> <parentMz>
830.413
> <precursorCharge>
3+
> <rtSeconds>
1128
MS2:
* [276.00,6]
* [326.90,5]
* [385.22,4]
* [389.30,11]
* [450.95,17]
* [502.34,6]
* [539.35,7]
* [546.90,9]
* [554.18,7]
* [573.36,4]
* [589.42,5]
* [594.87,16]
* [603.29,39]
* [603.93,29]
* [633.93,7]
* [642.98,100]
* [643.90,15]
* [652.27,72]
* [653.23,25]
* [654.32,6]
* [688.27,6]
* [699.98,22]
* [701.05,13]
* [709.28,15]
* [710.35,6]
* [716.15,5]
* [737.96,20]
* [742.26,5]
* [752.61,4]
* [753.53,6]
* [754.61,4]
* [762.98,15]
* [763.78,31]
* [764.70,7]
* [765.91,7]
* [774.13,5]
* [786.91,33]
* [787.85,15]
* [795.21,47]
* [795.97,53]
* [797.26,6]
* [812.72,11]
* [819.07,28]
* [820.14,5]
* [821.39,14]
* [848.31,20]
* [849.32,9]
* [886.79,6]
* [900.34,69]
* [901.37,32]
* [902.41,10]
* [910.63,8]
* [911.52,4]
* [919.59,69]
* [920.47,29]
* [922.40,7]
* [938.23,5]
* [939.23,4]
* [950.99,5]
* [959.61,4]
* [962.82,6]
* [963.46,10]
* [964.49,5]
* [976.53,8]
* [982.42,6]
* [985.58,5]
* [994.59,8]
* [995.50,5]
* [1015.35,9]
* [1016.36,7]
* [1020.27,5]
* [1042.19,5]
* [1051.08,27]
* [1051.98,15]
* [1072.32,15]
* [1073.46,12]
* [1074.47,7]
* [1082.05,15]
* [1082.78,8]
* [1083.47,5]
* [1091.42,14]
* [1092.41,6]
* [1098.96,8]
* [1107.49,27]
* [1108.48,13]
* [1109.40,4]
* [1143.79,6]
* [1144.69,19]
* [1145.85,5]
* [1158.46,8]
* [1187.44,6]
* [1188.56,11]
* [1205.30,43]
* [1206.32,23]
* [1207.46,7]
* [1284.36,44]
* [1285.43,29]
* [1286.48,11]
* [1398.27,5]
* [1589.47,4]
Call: GIRPDIPVDQNPDGDPDDALITR (prob. 0.99)
Modified residues: none
Matched intensity: 52%
Bonds covered: 13 of 22
Precursor neutral mass: 2488.217 Da
Stretches of unproven order: G1-R3, P4-I6, P7-V8, P12-D13, P16-D17, A19-L20, T22-R23
Assigned peaks:
y2	276.00
y5	573.36
b11(2+)	603.29
y12(2+)	642.98
b6	652.27
b6 13C	653.23
y6	688.27
y13(2+)	699.98
b13(2+)	709.28
b14(2+)	737.96
y14(2+)	763.78
b15(2+)	795.21
y15-17(2+) or y15-18(2+)	812.72
y15(2+)	821.39
b8	848.31
b8 13C	849.32
y8	900.34
y17(2+)	919.59
b9	963.46
b9 13C	964.49
y9	1015.35
y9 13C	1016.36
b20(2+)	1051.08
y10	1072.32
y20(2+)	1082.05
b10	1091.42
b10 13C	1092.41
b21(2+)	1107.49
y12	1284.36
y12 13C	1285.43
b15	1589.47

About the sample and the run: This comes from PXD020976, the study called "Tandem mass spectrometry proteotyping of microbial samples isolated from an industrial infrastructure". Microbial isolates from water of two industrial radionuclide storage pools were cultured and identified by tandem mass spectrometry proteotyping (phylopeptidomics). Each isolate proteome was analysed to determine its taxonomy, with no experimental comparison between conditions. Proteins were cut into peptides with trypsin. Instrument: LTQ Orbitrap. Fragments were measured at unit resolution, so match them within 0.5 m/z.